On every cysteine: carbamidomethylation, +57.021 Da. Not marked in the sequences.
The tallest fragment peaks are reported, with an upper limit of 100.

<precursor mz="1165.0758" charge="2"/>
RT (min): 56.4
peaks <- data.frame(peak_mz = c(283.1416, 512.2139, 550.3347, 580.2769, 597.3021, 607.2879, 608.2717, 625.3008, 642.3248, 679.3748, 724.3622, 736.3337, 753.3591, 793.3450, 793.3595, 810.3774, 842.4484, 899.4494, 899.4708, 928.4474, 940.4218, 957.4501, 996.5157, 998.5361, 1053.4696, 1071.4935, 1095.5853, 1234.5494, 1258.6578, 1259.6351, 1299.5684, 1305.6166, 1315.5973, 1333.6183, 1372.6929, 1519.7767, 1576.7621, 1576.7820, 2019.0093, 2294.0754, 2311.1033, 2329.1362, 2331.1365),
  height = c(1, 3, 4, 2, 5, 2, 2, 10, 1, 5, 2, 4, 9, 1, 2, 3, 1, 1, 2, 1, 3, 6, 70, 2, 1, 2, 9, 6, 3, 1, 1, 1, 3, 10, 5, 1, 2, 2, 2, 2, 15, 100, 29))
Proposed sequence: FYSNIQGFNYVPGYEYVLR
Confidence: confident
Elemental formula: C112H153N25O30; Calculated mass: 2328.1215 Da; Error: +6.7 ppm; Bonds covered: 13 of 18; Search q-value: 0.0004; Protein: DUF4377 domain-containing protein (D1632_09285, A0A3M7LDV6); Precursor neutral mass: 2328.137 Da; Cleavage: one end was not made by the enzyme
Ions assigned:
- 283.1416: a2
- 512.2139: b4
- 550.3347: y4
- 597.3021: a5
- 607.2879: b5-H2O
- 608.2717: b5-NH3
- 625.3008: b5
- 679.3748: y5
- 736.3337: b6-NH3
- 753.3591: b6
- 793.3450: b7-NH3
- 810.3774: b7
- 842.4484: y6
- 899.4708: y7
- 940.4218: b8-NH3
- 957.4501: b8
- 996.5157: y8
- 1053.4696: b9-H2O
- 1071.4935: b9
- 1095.5853: y9
- 1234.5494: b10
- 1258.6578: y10
- 1315.5973: b11-H2O
- 1333.6183: b11
- 1372.6929: y11
- 1519.7767: y12
- 1576.7820: y13
- 2019.0093: y17
- 2329.1362: precursor

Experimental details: The sample under study is from Chryseobacterium nematophagum. Experimental condition: material: culture supernatant (secreted proteins); genotype: wild type; time: overnight culture; extract: TCA precipitation. Cleavage enzyme: trypsin. Which instrument? timsTOF HT.